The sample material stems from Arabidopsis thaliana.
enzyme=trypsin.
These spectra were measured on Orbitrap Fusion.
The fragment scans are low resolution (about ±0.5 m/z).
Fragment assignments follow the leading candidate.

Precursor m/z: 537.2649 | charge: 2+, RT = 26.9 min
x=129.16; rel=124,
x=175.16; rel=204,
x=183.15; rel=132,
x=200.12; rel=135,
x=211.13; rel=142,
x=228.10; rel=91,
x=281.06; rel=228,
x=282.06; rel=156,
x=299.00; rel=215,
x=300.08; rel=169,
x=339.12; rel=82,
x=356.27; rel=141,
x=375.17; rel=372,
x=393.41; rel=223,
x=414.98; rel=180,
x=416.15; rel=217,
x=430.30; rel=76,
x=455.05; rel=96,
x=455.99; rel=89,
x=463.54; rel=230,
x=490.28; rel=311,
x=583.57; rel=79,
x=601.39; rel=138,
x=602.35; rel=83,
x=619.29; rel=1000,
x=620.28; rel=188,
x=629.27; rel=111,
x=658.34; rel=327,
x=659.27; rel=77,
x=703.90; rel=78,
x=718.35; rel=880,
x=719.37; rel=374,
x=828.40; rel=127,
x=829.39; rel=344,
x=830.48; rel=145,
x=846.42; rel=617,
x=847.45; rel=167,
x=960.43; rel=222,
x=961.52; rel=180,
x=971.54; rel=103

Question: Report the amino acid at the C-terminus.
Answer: Arginine, i.e. R.

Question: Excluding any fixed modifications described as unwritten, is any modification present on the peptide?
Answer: No reportable modification.

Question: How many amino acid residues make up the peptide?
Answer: 9 residues in total.

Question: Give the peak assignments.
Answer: 175.16 y1 +R | 375.17 y3 +AE | 490.28 y4 +D | 619.29 y5 +E | 718.35 y6 +V | 846.42 y7 +Q | 960.43 y8 +N | 228.10 b2 +LN | 356.27 b3 +Q | 828.40 y7-H2O | 829.39 y7-NH3 | 211.13 b2-NH3 | 339.12 b3-NH3 | 200.12 a2 | 620.28 y5 isotope | 719.37 y6 isotope | 830.48 y7-NH3 isotope | 847.45 y7 isotope

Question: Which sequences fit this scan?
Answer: LNQVEDAER [0.99]

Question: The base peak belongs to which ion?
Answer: The signal at m/z 619.29 corresponds to y5, namely the last 5 residues (EDAER), charge 1+.

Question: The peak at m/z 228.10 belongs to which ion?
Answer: Peak at m/z 228.10, assigned b2: the first 2 residues (LN), charge 1+.

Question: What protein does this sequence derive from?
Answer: Pentatricopeptide repeat-containing protein At1g01970 (At1g01970, Q9LPC4), residues 178 to 186; it is shared, with other genes numbering 1.